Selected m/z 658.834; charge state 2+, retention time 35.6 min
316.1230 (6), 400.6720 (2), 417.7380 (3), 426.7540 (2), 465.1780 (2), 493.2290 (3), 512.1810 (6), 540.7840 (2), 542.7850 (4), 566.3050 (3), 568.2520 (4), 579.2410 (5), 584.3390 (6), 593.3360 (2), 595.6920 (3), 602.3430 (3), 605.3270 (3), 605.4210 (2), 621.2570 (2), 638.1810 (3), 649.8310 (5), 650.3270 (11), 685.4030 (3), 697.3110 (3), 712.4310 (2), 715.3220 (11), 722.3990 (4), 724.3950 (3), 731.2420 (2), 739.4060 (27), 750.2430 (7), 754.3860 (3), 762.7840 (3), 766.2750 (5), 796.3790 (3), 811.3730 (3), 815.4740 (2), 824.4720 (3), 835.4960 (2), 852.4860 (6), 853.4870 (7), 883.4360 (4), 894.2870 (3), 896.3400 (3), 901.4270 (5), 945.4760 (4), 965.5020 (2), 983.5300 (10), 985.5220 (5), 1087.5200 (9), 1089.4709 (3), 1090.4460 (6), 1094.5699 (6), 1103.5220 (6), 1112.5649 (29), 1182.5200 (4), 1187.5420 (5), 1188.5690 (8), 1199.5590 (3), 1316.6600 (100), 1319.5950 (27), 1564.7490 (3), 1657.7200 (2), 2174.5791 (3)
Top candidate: KTSVSVHLMEW 99%
Modifications: none; Calculated mass: 1315.6595 Da; Bonds covered: 8 of 10; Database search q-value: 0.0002; Protein match: DmX-like protein 2 (DMXL2, Q8TDJ6); Taxon: Homo sapiens; Precursor neutral mass: 1315.653 Da
Fragment matches:
316.1230 6 y_2-H2O
400.6720 2 none
417.7380 3 b_8-H2O++
426.7540 2 b_8++
465.1780 2 y_3
493.2290 3 none
512.1810 6 none
540.7840 2 none
542.7850 4 none
566.3050 3 none
568.2520 4 none
579.2410 5 none
584.3390 6 b_6-H2O
593.3360 2 none
595.6920 3 none
602.3430 3 b_6
605.3270 3 none
605.4210 2 none
621.2570 2 none
638.1810 3 none
649.8310 5 parent-H2O++
650.3270 11 parent-NH3++
685.4030 3 none
697.3110 3 y_5-H2O
712.4310 2 none
715.3220 11 y_5
722.3990 4 none
724.3950 3 none
731.2420 2 none
739.4060 27 b_7
750.2430 7 none
754.3860 3 none
762.7840 3 none
766.2750 5 none
796.3790 3 y_6-H2O
811.3730 3 none
815.4740 2 none
824.4720 3 none
835.4960 2 none
852.4860 6 b_8
853.4870 7 none
883.4360 4 none
894.2870 3 none
896.3400 3 none
901.4270 5 y_7
945.4760 4 none
965.5020 2 none
983.5300 10 b_9
985.5220 5 none
1087.5200 9 y_9
1089.4709 3 none
1090.4460 6 none
1094.5699 6 b_10-H2O
1103.5220 6 none
1112.5649 29 b_10
1182.5200 4 none
1187.5420 5 none
1188.5690 8 y_10
1199.5590 3 none
1316.6600 100 parent
1319.5950 27 none
1564.7490 3 none
1657.7200 2 none
2174.5791 3 none

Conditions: In terms of species, the sample is from Homo sapiens. The study maps the HLA class I immunopeptidome of mesothelioma to find candidate vaccine antigens such as cancer-testis antigens, endogenous retrovirus peptides and modified peptides. This deposit holds four pleural effusion cell samples, one per patient with epithelioid mesothelioma, each analysed once; there is no control group. Pleural effusion cells lysed; HLA class I complexes immunoprecipitated with W6/32 on Protein A resin, eluted with 10% acetic acid, filtered through a 5 kDa cutoff; Evosep One Whisper 20 SPD, timsTOF Pro 2 DDA with iRT peptides. The sample: material: pleural effusion cells; clinical group: epithelioid malignant pleural mesothelioma; extract: HLA class I peptides (W6/32 immunoprecipitation). Peptides analyzed as is, no protease digest. Mass spectrometer used: Bruker Daltonics timsTOF series.